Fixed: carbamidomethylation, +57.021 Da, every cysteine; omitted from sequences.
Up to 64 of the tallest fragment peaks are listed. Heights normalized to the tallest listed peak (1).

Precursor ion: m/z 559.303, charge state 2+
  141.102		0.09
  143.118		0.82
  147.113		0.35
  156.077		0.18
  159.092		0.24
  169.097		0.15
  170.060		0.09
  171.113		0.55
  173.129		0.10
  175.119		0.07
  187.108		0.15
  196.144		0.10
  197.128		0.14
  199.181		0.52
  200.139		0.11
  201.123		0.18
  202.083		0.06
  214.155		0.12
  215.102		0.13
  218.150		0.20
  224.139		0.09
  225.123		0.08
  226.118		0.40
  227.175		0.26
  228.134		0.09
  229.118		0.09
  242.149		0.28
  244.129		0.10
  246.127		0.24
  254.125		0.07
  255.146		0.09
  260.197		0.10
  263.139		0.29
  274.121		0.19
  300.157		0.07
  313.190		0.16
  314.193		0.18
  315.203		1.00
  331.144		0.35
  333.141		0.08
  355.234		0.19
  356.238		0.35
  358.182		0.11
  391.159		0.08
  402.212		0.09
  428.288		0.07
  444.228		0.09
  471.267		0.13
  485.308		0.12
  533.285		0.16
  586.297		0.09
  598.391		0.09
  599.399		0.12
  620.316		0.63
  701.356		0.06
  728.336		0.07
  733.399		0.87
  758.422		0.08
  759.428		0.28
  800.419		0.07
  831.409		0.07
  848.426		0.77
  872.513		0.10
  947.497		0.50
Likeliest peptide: AVVDLSNRPF - secure, 99%
Elemental formula: C50H80N14O15; Share of listed intensity explained: 36%; Protein: Imidazoleglycerol-phosphate dehydratase (MMYC01_207979, A0A175VVJ5); Taxon: Madurella mycetomatis; Measured neutral mass: 1116.591 Da; Stretches of unproven order: A1-V2, N7-R8, P9-F10
Explained peaks:
  141.102		0.09 "unassigned"
  143.118		0.82 "a2"
  147.113		0.35 "unassigned"
  156.077		0.18 "unassigned"
  159.092		0.24 "unassigned"
  169.097		0.15 "unassigned"
  170.060		0.09 "unassigned"
  171.113		0.55 "b2"
  173.129		0.10 "unassigned"
  175.119		0.07 "unassigned"
  187.108		0.15 "unassigned"
  196.144		0.10 "unassigned"
  197.128		0.14 "unassigned"
  199.181		0.52 "unassigned"
  200.139		0.11 "unassigned"
  201.123		0.18 "unassigned"
  202.083		0.06 "unassigned"
  214.155		0.12 "unassigned"
  215.102		0.13 "unassigned"
  218.150		0.20 "unassigned"
  224.139		0.09 "unassigned"
  225.123		0.08 "unassigned"
  226.118		0.40 "unassigned"
  227.175		0.26 "unassigned"
  228.134		0.09 "unassigned"
  229.118		0.09 "unassigned"
  242.149		0.28 "unassigned"
  244.129		0.10 "unassigned"
  246.127		0.24 "unassigned"
  254.125		0.07 "unassigned"
  255.146		0.09 "unassigned"
  260.197		0.10 "unassigned"
  263.139		0.29 "y2"
  274.121		0.19 "unassigned"
  300.157		0.07 "unassigned"
  313.190		0.16 "unassigned"
  314.193		0.18 "unassigned"
  315.203		1.00 "unassigned"
  331.144		0.35 "unassigned"
  333.141		0.08 "unassigned"
  355.234		0.19 "unassigned"
  356.238		0.35 "unassigned"
  358.182		0.11 "internal-SNR"
  391.159		0.08 "unassigned"
  402.212		0.09 "y3-NH3"
  428.288		0.07 "unassigned"
  444.228		0.09 "unassigned"
  471.267		0.13 "internal-LSNR"
  485.308		0.12 "unassigned"
  533.285		0.16 "y4"
  586.297		0.09 "unassigned"
  598.391		0.09 "unassigned"
  599.399		0.12 "unassigned"
  620.316		0.63 "y5"
  701.356		0.06 "unassigned"
  728.336		0.07 "unassigned"
  733.399		0.87 "y6"
  758.422		0.08 "unassigned"
  759.428		0.28 "unassigned"
  800.419		0.07 "unassigned"
  831.409		0.07 "unassigned"
  848.426		0.77 "y7"
  872.513		0.10 "unassigned"
  947.497		0.50 "y8"

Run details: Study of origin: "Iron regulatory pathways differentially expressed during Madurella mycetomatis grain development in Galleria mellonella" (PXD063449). The material is from Madurella mycetomatis. Sample details: strain: MM55; material: mycelia; treatment: iron limitation; time: 7 days; medium: iron-deplete yeast nitrogen base with glucose and glutamine, pH 6.5; extract: SDS lysate, FASP tryptic digest. Protease: trypsin. Tandem mass spectra were obtained on Q Exactive by means of HCD fragmentation.